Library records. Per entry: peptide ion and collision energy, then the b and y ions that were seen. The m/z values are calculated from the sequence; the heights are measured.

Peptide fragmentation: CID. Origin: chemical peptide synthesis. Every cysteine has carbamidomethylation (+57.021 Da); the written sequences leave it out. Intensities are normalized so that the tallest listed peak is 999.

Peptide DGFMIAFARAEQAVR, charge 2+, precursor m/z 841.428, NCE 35
320.1241 20 b3
451.1646 10 b4
473.2831 50 y4
673.3628 40 y6
783.9141 999 y14^2
1009.4924 20 b9
1209.5721 60 b11
1408.6678 10 b13
1507.7362 40 b14

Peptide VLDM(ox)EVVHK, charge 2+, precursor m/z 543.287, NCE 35
213.1598 210 b2
284.1717 170 y2
328.1867 120 b3
379.6969 70 y6^2
383.2401 180 y3
437.2104 919 y7^2
470.2339 70 b8^2
475.2221 310 b4
482.3085 120 y4
493.7524 619 y8^2
604.2647 70 b5
611.3511 120 y5
703.3331 150 b6
758.3865 210 y6
802.4015 130 b7
873.4135 999 y7
939.4604 290 b8
986.4976 50 y8

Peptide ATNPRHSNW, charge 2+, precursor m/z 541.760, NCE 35
173.0921 50 b2
205.0972 70 y1
287.1350 40 b3
319.1401 100 y2
339.1775 40 b6^2
382.6935 40 b7^2
384.1878 20 b4
398.6961 120 y6^2
406.1721 90 y3
439.7150 899 b8^2
455.7176 999 y7^2
506.2414 260 y8^2
677.3478 290 b6
699.3322 30 y5
764.3798 320 b7
796.3849 819 y6
878.4227 110 b8
910.4278 170 y7

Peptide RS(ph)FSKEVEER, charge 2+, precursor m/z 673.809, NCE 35
304.1616 999 y2
324.1068 60 b2
343.6547 10 b5^2
408.1760 10 b6^2
433.2041 80 y3
512.2589 40 y8^2
522.2315 30 b8^2
532.2725 569 y4
558.2072 60 b4
586.7528 70 b9^2
595.7581 110 y9^2
661.3151 180 y5
686.3021 90 b5
789.4101 240 y6
815.3447 20 b6
876.4421 70 y7
914.4131 100 b7
1023.5106 170 y8
1043.4558 270 b8
1172.4983 90 b9
1190.5089 40 y9

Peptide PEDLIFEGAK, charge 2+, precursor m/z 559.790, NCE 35
227.1026 200 b2
275.1714 110 y3
276.1448 20 y5^2
342.1296 350 b3
389.2289 20 y7^2
404.2140 80 y4
446.7424 20 y8^2
455.2137 240 b4
511.2637 40 y9^2
551.2824 290 y5
568.2977 70 b5
664.3665 509 y6
715.3661 60 b6
777.4505 250 y7
844.4087 50 b7
892.4775 999 y8
901.4302 20 b8
972.4673 30 b9
1021.5201 270 y9

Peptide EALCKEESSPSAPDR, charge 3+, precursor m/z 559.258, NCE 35
175.1190 20 y1
201.0870 10 b2
314.1711 10 b3
321.6639 999 y6^2
365.1799 110 y7^2
366.1733 30 b6^2
387.1987 170 y3
408.6960 20 y8^2
458.2358 110 y4
474.2017 40 b4
517.7266 190 b9^2
537.7385 20 y10^2
545.2678 160 y5
602.2966 70 b5
609.7690 20 b11^2
642.3206 629 y6
645.2875 40 b12^2
681.8013 90 y12^2
729.3526 50 y7
738.3434 100 y13^2
816.3846 30 y8
860.3818 20 b7
947.4139 30 b8
1034.4459 130 b9

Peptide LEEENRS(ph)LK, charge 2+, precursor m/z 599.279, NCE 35
243.1339 260 b2
260.1969 220 y2
292.1518 30 y4^2
349.1733 50 y5^2
372.1765 140 b3
386.1852 290 b6^2
413.6946 40 y6^2
427.1952 220 y3
469.6844 639 b7^2
478.2159 679 y7^2
501.2191 999 b4
526.2264 210 b8^2
542.7372 310 y8^2
583.2963 450 y4
615.2620 90 b5
697.3393 130 y5
771.3632 160 b6
826.3818 190 y6
938.3615 160 b7
955.4244 170 y7
1051.4456 110 b8
1084.4670 10 y8

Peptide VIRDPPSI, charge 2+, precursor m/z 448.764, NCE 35
132.1019 57 y1
213.1598 100 b2
219.1339 29 y2
291.1739 57 b5^2
316.1867 128 y3
339.7003 528 b6^2
369.2609 228 b3
383.2163 514 b7^2
399.2294 29 y7^2
413.2395 699 y4
484.2878 999 b4
528.2664 86 y5
581.3406 214 b5
678.3933 14 b6
684.3675 400 y6
765.4254 514 b7
797.4516 29 y7

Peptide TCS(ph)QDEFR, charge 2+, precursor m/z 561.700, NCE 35
175.1190 80 y1
262.0856 480 b2
322.1874 819 y2
347.6614 20 y5^2
429.0840 100 b3
431.1606 40 y6^2
451.2299 410 y3
511.1759 589 y7^2
566.2569 90 y4
672.1695 190 b5
694.3155 240 y5
801.2121 100 b6
861.3138 999 y6
948.2805 40 b7
1021.3445 20 y7

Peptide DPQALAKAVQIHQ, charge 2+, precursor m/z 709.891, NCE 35
284.1353 60 y2
341.1456 10 b3
397.2194 20 y3
412.1827 60 b4
525.2667 110 b5
539.8220 20 y10^2
596.3038 90 b6
603.8513 40 y11^2
624.3464 40 y5
636.8566 210 b12^2
652.3777 999 y12^2
695.3835 90 y6
724.3988 10 b7
795.4359 40 b8
823.4785 80 y7
894.5043 170 b9
1007.5997 60 y9
1022.5629 40 b10
1078.6367 50 y10
1135.6470 100 b11
1272.7059 20 b12

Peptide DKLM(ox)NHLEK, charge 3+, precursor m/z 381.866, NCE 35
147.1128 108 y1
244.1292 68 b2
252.6280 14 b4^2
263.6528 54 y4^2
276.1554 40 y2
309.6494 14 b5^2
320.6743 40 y5^2
357.2133 27 b3
389.2395 122 y3
394.1920 94 y6^2
434.7209 81 b7^2
450.7340 999 y7^2
499.2422 432 b8^2
504.2487 27 b4
514.7815 54 y8^2
526.2984 14 y4
640.3413 40 y5
755.3505 40 b6